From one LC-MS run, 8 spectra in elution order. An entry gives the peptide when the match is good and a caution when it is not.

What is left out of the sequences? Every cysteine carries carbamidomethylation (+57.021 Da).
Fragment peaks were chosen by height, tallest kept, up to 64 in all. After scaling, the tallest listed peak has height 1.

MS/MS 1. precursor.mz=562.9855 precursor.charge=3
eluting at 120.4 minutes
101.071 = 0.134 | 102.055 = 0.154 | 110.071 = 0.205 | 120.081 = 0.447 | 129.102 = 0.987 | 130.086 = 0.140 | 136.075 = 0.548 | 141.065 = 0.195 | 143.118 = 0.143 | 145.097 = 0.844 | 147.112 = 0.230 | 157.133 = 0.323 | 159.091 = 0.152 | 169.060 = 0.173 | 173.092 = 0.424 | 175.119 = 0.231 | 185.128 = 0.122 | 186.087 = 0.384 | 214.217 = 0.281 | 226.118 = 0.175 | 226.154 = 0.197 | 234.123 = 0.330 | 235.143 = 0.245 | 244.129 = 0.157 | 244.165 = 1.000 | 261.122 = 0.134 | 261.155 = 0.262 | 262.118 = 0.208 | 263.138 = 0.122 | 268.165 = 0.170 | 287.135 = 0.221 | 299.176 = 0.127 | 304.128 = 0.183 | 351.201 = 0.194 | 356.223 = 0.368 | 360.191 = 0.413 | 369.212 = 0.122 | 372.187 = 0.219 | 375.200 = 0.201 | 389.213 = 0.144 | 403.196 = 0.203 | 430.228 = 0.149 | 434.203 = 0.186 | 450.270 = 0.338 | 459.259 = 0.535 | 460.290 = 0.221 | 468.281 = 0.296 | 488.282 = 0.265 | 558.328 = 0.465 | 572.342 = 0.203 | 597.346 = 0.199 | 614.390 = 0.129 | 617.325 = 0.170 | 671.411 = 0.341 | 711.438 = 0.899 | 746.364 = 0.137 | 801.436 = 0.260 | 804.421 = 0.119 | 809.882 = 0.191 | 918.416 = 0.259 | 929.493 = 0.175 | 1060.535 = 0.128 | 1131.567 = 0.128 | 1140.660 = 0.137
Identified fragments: 244.165 -> y2, 129.102 -> y1-H2O, 711.438 -> y7, 145.097 -> a2, 120.081 -> imm. F, 173.092 -> b2, 356.223 -> y7++, 468.281 -> int(PGITV), 147.112 -> y1, 287.135 -> b3, 375.200 -> int(NFI), 226.154 -> y2-H2O, 434.203 -> b4, 268.165 -> int(PGI), 430.228 -> int(SDKV), 130.086 -> y1-NH3, 1140.660 -> y11, 614.390 -> y6, 369.212 -> int(PGIT)
Likeliest peptide: TANFISDKVPGITVPK
Confidence: very high
Mods: none; Formula: C77H127N19O23; Monoisotopic mass: 1685.9352 Da; Bonds covered: 8 of 15
Likely also present: VPYVVIVGDEEVQNK/3 at m/z 563.30, with 261.155 -> y2, 360.191 -> b3, 389.213 -> y3, 459.259 -> b4, 488.282 -> y4, 558.328 -> b5, 617.325 -> y5, 671.411 -> b6, 746.364 -> y6, 918.416 -> y8

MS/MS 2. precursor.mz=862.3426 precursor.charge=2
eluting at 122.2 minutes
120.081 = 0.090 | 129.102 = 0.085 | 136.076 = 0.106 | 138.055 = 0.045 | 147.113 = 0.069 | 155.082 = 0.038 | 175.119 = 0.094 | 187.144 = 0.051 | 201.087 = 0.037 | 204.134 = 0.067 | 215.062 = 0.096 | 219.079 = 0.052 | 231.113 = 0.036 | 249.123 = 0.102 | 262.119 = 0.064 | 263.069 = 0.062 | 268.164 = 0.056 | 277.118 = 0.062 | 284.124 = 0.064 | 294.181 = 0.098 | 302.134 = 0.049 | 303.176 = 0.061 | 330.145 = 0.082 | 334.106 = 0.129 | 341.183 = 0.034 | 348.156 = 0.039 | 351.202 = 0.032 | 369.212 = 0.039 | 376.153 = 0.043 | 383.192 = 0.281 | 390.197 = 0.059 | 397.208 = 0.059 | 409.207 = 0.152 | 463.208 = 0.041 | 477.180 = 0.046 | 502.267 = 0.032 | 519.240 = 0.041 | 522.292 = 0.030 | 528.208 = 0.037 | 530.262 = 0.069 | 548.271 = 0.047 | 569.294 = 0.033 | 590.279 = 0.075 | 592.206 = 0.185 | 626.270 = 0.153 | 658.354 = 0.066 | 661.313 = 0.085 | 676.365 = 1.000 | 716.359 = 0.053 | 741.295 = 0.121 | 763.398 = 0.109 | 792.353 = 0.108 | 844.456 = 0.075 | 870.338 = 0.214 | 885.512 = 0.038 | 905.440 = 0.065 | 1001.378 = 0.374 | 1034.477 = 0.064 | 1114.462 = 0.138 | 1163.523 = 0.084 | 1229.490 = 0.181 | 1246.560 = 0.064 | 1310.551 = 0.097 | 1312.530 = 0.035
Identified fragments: 1001.378 -> y8, 870.338 -> y7, 592.206 -> b5-H2O, 1229.490 -> y10, 626.270 -> y5, 1114.462 -> y9, 334.106 -> int(AM[Oxidation]D), 741.295 -> y6, 136.076 -> imm. Y, 249.123 -> a2, 175.119 -> y1, 120.081 -> imm. F, 330.145 -> b3-H2O, 277.118 -> b2, 303.176 -> y3, 477.180 -> b4-H2O, 376.153 -> int(M[Oxidation]DL), 463.208 -> y4, 348.156 -> b3, 1312.530 -> y11-CH4SO
Likeliest peptide: EFAM[Oxidation]DLMEDYCGAR
Confidence: very high
Mods: oxidation on M4; Formula: C71H106N18O26S3; Monoisotopic mass: 1722.6688 Da; Bonds covered: 11 of 13

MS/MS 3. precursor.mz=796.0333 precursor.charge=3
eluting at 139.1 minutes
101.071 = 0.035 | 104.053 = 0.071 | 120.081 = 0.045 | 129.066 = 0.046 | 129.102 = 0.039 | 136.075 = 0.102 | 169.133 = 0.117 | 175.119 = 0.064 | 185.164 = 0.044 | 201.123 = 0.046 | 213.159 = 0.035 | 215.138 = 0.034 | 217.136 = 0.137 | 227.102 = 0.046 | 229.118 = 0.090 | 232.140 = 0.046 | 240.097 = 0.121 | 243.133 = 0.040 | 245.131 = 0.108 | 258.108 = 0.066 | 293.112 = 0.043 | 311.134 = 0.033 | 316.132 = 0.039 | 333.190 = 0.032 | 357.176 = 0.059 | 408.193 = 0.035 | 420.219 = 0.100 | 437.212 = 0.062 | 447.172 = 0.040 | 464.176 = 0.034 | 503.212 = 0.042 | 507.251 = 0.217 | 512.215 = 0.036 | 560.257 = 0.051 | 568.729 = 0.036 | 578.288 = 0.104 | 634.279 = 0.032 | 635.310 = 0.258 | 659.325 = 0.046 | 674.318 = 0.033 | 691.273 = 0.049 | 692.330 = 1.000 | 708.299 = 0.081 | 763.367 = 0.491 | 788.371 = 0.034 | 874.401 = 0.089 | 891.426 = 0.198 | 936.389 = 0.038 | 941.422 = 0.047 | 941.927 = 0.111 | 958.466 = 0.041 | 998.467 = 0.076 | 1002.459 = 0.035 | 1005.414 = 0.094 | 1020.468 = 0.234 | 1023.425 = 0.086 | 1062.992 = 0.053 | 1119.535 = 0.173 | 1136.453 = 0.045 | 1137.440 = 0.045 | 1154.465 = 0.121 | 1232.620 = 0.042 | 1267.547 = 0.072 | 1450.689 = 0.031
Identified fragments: 692.330 -> y8, 763.367 -> y9, 635.310 -> y7, 1020.468 -> y11, 507.251 -> y5, 891.426 -> y10, 1119.535 -> y12, 217.136 -> a2, 1154.465 -> b10, 240.097 -> int(EQ-H2O), 245.131 -> b2, 578.288 -> y6, 136.075 -> imm. Y, 420.219 -> y4, 1005.414 -> b9-H2O, 229.118 -> int(VE), 874.401 -> y10-NH3, 1023.425 -> b9, 708.299 -> b6, 1267.547 -> b11, 104.053 -> imm. M, 258.108 -> int(EQ), 175.119 -> y1, 437.212 -> y10-H2O++, 357.176 -> int(VEQ), 560.257 -> int(PMSMI), 691.273 -> b6-NH3, 129.066 -> int(AG), 201.123 -> int(VE-CO), 659.325 -> int(PMSMIV), 232.140 -> y2, 1136.453 -> b10-H2O, 1137.440 -> b10-NH3, 185.164 -> int(IV-CO), 293.112 -> int(YE), 1232.620 -> y13, 447.172 -> int(PMSM), 316.132 -> int(PMS), 936.389 -> b8, 1002.459 -> y11-H2O, 408.193 -> b3, 213.159 -> int(IV), 101.071 -> imm. Q, 464.176 -> int(YEGN), 674.318 -> y8-H2O, 333.190 -> y3, 1450.689 -> y15
Likeliest peptide: LMYEGNPMSMIVEQAGGASSTGR
Confidence: very high
Mods: none; Formula: C98H160N28O35S3; Monoisotopic mass: 2385.0763 Da; Bonds covered: 18 of 22

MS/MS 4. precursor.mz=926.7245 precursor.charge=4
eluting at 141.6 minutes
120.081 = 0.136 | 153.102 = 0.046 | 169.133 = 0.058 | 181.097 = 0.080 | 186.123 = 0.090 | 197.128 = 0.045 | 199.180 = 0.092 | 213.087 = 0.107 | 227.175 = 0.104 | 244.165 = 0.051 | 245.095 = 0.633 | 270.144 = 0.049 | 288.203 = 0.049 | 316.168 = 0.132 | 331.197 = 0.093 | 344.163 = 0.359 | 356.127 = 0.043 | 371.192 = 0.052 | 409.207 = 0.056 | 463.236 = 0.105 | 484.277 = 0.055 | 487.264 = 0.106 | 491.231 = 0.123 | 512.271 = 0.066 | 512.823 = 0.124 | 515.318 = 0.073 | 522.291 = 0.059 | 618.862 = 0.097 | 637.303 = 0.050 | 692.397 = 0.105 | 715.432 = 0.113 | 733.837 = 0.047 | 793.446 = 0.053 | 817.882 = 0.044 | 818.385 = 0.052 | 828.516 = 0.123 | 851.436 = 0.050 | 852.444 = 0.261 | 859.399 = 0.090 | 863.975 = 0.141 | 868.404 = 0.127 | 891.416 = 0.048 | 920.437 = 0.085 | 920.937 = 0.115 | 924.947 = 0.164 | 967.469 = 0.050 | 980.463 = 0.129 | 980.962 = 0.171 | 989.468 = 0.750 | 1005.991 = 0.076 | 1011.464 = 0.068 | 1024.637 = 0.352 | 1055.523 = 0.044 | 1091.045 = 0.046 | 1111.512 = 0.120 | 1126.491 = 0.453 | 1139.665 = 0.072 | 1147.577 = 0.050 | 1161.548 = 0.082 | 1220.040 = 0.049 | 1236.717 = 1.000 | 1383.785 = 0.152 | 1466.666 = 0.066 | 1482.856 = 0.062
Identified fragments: 1236.717 -> y12, 989.468 -> b18++, 245.095 -> int(PM[Oxidation]), 1126.491 -> b10, 344.163 -> int(PM[Oxidation]V), 1024.637 -> y10, 980.962 -> b18-NH3++, 924.947 -> b17++, 1383.785 -> y13, 863.975 -> y16++, 120.081 -> imm. F, 980.463 -> b18-H2O++, 868.404 -> b16++, 512.823 -> y10++, 828.516 -> y8, 491.231 -> int(PM[Oxidation]VF), 1111.512 -> b20++, 715.432 -> y7, 213.087 -> int(DP), 692.397 -> y13++, 618.862 -> y12++, 186.123 -> a2, 859.399 -> b16-H2O++, 515.318 -> y5, 1139.665 -> y11, 1011.464 -> b9, 1466.666 -> b13, 512.271 -> int(PATLE), 1482.856 -> y14, 522.291 -> int(PDPVI), 169.133 -> int(PV-CO), 409.207 -> int(PDPV), 818.385 -> b15++ M+1, 244.165 -> y2, 637.303 -> b6, 851.436 -> b8, 270.144 -> int(PAT), 733.837 -> b13++, 197.128 -> int(PV), 817.882 -> b15++
Likeliest peptide: NVQTGHTLCDPDKPATLEPM[Oxidation]VFPDPVISIAVTPK
Confidence: very high
Mods: oxidation on M20; Formula: C164H263N41O52S2; Monoisotopic mass: 3702.8637 Da; Bonds covered: 18 of 33

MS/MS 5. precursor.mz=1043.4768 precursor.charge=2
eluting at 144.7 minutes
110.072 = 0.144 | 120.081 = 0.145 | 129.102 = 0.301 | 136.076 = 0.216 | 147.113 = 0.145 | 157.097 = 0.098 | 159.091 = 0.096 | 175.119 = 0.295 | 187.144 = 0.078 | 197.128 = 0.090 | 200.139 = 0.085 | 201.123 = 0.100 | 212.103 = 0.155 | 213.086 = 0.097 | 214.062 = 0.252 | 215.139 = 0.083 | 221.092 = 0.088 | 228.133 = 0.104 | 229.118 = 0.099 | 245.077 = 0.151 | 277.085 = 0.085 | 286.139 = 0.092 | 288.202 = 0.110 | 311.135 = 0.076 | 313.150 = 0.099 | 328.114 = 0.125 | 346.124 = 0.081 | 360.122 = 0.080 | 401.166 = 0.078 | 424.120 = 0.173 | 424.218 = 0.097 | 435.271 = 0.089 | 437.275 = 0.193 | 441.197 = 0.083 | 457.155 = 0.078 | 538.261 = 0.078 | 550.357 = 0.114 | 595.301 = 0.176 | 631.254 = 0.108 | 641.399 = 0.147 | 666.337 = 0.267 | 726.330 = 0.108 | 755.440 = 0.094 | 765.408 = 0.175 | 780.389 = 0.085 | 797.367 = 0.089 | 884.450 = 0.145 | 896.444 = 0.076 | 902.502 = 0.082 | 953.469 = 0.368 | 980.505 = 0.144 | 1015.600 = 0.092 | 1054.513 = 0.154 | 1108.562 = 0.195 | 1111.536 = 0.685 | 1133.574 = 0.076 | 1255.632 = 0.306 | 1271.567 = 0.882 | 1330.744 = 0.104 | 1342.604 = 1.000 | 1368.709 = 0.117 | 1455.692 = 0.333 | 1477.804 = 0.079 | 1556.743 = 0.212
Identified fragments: 1342.604 -> y12, 1271.567 -> y11, 1111.536 -> y10, 953.469 -> y8, 1455.692 -> y13, 129.102 -> a2, 175.119 -> y1, 666.337 -> y5, 1556.743 -> y14, 595.301 -> y4, 765.408 -> y6, 1054.513 -> y9, 245.077 -> int(ED), 120.081 -> imm. F, 328.114 -> int(DET-H2O), 288.202 -> y2, 726.330 -> b7-H2O, 631.254 -> b6, 201.123 -> int(VE-CO), 229.118 -> int(VE), 157.097 -> b2, 286.139 -> b3, 197.128 -> int(TL-H2O), 435.271 -> y3, 797.367 -> b8-H2O, 215.139 -> int(TL), 346.124 -> int(DET), 401.166 -> b4, 187.144 -> int(TL-CO), 896.444 -> y7
Likeliest peptide: GVEDETLACGTGMVACFIR
Confidence: very high
Mods: only the fixed ones; Formula: C86H140N24O30S3; Monoisotopic mass: 2084.9329 Da; Bonds covered: 17 of 18

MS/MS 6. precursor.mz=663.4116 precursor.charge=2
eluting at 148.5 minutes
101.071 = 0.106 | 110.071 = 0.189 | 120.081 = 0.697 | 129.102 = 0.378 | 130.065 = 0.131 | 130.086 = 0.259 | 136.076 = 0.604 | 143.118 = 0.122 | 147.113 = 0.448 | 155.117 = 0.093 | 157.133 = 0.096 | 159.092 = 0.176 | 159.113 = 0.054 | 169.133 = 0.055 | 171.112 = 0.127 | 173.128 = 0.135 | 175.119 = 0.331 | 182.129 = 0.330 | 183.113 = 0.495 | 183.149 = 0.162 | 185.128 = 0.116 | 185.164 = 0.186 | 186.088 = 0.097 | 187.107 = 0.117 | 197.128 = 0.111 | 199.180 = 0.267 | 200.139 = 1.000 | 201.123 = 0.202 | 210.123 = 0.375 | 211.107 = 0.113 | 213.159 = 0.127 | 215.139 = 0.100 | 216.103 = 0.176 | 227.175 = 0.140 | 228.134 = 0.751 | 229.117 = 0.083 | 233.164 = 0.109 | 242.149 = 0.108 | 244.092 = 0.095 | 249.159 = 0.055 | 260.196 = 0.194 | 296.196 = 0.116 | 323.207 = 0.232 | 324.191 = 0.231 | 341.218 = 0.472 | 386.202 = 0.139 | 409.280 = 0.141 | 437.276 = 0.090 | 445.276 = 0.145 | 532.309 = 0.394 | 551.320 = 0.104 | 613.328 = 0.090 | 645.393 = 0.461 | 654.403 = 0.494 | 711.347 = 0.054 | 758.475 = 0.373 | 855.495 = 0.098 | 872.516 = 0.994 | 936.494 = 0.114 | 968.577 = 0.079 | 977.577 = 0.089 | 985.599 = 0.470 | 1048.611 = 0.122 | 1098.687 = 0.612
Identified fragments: 200.139 -> a2, 872.516 -> y8, 228.134 -> b2, 1098.687 -> y10, 183.113 -> int(LS-H2O), 654.403 -> parent-H2O++, 341.218 -> b3, 985.599 -> y9, 645.393 -> y6, 147.113 -> y1, 532.309 -> y5, 129.102 -> y1-H2O, 210.123 -> b2-H2O, 758.475 -> y7, 199.180 -> int(LI-CO), 130.086 -> y1-NH3, 323.207 -> b3-H2O, 324.191 -> b3-NH3, 201.123 -> int(LS), 260.196 -> y2, 185.164 -> int(VL-CO), 445.276 -> y4, 227.175 -> int(LI), 386.202 -> int(LSNA), 173.128 -> int(LS-CO), 213.159 -> int(VL), 1048.611 -> b10-H2O, 185.128 -> int(AI), 211.107 -> b2-NH3, 101.071 -> a1, 551.320 -> b5-NH3, 855.495 -> y8-NH3, 186.088 -> int(NA), 157.133 -> int(AI-CO), 437.276 -> b4-NH3, 977.577 -> b9-H2O, 968.577 -> y9-NH3
Likeliest peptide: QVLINLLSNAIK
Confidence: very low
Other candidates: QVLLNLLSNAIK [very low]; QVILNILSNAIK [very low]

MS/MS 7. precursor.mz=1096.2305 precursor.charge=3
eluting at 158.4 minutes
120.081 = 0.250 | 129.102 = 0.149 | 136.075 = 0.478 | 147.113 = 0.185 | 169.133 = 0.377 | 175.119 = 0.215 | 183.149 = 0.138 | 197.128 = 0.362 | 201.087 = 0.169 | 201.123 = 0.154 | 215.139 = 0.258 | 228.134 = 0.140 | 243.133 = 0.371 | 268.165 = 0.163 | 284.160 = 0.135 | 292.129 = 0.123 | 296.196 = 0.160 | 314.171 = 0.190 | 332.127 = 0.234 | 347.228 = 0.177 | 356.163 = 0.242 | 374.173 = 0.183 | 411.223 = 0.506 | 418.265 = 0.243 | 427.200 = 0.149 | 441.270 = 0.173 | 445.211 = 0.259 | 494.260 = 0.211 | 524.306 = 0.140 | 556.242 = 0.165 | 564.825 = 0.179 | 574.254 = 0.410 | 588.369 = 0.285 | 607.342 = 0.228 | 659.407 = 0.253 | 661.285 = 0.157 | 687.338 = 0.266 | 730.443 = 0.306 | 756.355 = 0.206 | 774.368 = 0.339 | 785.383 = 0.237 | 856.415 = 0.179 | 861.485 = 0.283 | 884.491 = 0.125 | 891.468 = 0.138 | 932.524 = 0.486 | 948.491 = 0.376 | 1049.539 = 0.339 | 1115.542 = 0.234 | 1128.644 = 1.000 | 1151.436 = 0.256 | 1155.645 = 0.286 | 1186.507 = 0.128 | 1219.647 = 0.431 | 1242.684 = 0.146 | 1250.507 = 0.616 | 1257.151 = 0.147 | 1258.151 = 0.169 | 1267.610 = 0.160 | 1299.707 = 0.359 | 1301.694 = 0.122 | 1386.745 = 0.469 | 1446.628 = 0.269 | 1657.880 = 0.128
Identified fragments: 1128.644 -> y12, 932.524 -> y10, 136.075 -> imm. Y, 1386.745 -> y15, 574.254 -> b5, 169.133 -> int(PV-CO), 243.133 -> b2, 197.128 -> int(PV), 1299.707 -> y14, 774.368 -> b7, 730.443 -> y8, 588.369 -> y6, 861.485 -> y9, 687.338 -> b6, 445.211 -> b4, 215.139 -> a2, 659.407 -> y7, 418.265 -> y4, 356.163 -> b3-H2O, 332.127 -> int(MAE), 494.260 -> int(PEGPI), 756.355 -> b7-H2O, 314.171 -> int(AEL), 147.113 -> y1, 374.173 -> b3, 564.825 -> y12++, 347.228 -> y3, 201.087 -> int(AE), 556.242 -> b5-H2O, 268.165 -> int(GPI), 1267.610 -> b12, 201.123 -> y4-NH3++, 129.102 -> y1-H2O, 427.200 -> b4-H2O, 1257.151 -> y26++, 1242.684 -> y13, 1657.880 -> y18, 292.129 -> int(YQ)
Likeliest peptide: EIMAELSPEGPIYQAGTLSGNPVAMAAGLASLK
Confidence: very high
Mods: none; Formula: C144H236N36O47S2; Monoisotopic mass: 3285.6625 Da; Bonds covered: 20 of 32

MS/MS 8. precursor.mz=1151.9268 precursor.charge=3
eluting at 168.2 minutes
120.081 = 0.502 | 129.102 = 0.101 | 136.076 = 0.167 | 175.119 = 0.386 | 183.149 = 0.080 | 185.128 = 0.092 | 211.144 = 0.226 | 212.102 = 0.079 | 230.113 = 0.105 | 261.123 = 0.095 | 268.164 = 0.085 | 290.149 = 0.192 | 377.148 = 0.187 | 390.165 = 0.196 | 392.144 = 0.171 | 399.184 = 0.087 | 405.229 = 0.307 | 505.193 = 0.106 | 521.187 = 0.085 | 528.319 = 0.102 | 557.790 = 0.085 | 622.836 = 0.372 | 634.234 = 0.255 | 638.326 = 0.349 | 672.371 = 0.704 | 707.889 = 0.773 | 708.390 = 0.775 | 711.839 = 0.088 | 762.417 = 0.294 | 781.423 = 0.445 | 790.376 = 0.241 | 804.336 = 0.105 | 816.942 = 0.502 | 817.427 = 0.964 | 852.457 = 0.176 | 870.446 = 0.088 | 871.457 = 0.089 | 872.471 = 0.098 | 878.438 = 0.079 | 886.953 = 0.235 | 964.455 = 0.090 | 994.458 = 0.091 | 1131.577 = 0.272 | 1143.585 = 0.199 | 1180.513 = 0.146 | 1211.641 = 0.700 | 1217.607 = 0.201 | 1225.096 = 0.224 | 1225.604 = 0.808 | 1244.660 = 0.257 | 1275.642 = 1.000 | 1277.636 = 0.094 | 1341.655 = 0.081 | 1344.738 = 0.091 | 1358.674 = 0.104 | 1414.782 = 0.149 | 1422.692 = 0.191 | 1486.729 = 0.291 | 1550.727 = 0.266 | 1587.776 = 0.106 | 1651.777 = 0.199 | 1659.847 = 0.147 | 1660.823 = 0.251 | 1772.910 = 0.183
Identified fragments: 1275.642 -> y11, 817.427 -> y7, 1225.604 -> y24-NH3++, 1211.641 -> y11-CH4SO, 120.081 -> imm. F, 175.119 -> y1, 638.326 -> y11++, 405.229 -> y3, 762.417 -> b7, 1486.729 -> y14-CH4SO, 1131.577 -> b12, 1550.727 -> y14, 1244.660 -> b13, 1225.096 -> y24-H2O++, 1651.777 -> y15, 290.149 -> int(AFA), 1422.692 -> y12, 377.148 -> int(TGAM[Oxidation]), 1414.782 -> b15, 1587.776 -> y15-CH4SO, 230.113 -> int(TGA), 1358.674 -> y12-CH4SO, 528.319 -> b5, 964.455 -> y8, 711.839 -> y12++, 268.164 -> int(PIG), 212.102 -> int(TGA-H2O)
Likeliest peptide: FPIGISFPAGSGLVAFAAVTGAM[Oxidation]PLTM[Oxidation]PESVMVR
Confidence: high
Mods: oxidation on M23 and oxidation on M27; Formula: C157H249N37O44S3; Monoisotopic mass: 3452.7546 Da; Bonds covered: 13 of 33

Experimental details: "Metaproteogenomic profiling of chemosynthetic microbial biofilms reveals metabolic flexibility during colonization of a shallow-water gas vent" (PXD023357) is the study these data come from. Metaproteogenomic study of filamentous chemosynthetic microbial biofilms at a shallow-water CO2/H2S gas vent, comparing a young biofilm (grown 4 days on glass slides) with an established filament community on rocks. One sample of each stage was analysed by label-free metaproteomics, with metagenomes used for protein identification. Sample conditions: organism: microbial mat metagenome (Epsilon- and Gammaproteobacteria); material: filamentous microbial biofilm; setting: shallow-water marine gas vent, about 3 m depth; extract: total protein, Laemmli buffer and urea, in-gel trypsin digest; method: label-free nanoLC-MS/MS, C18, Q Exactive HF, data-dependent acquisition. Digestion enzyme: trypsin.